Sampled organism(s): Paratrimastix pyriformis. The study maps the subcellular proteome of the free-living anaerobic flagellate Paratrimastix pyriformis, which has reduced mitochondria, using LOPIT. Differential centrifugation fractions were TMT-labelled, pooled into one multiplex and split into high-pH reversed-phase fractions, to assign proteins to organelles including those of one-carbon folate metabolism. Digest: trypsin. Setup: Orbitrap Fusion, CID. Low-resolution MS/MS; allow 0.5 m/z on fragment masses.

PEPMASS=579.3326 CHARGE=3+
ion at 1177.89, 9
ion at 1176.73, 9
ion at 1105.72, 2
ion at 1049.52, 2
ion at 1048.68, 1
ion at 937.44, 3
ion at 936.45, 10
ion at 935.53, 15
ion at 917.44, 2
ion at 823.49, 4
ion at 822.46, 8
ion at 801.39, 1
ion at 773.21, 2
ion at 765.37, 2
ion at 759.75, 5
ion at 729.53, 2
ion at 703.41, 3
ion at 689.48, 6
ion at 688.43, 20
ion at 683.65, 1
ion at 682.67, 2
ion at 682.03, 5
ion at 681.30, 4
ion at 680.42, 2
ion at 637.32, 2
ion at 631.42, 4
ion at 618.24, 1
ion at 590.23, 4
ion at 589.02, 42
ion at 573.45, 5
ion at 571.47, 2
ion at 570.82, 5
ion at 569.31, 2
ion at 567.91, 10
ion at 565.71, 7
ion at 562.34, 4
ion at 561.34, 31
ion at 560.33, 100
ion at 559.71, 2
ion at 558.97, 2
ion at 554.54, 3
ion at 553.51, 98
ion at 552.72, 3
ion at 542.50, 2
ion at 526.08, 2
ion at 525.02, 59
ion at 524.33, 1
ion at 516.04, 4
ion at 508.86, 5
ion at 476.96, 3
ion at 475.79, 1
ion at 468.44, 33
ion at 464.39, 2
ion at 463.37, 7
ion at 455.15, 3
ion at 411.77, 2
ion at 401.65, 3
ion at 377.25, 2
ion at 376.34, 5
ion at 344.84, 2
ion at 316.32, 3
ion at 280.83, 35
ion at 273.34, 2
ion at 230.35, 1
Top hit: (tmt)-C(cam)DIFGLLGAPSK(tmt) (99%)
Modified residues: a TMT 6/10/11-plex tag on the N-terminus, carbamidomethylation on C1 and a TMT 6/10/11-plex tag on K12
Formula: C73[13C]8H132N16[15N]2O21S
Precursor mass error: +0.9 ppm
Bonds covered: 7 of 11
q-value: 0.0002
From protein: Methionine synthase (PAPYR_5127, A0ABQ8UIL8)
Organism: Paratrimastix pyriformis
Order taken from the database: C1-G5
Matched peaks:
y3^2 280.83
y4^2 316.32
y1 376.34
y2 463.37
y2 M+1 464.39
b6^2 468.44
b7^2 525.02
b8^2 553.51
y3 560.33
y3 M+1 561.34
b9^2 589.02
y4 631.42
y5 688.43
y5 M+1 689.48
b5 822.46
b5 M+1 823.49
b6 935.53
b6 M+1 936.45
b8 1105.72
b9 1176.73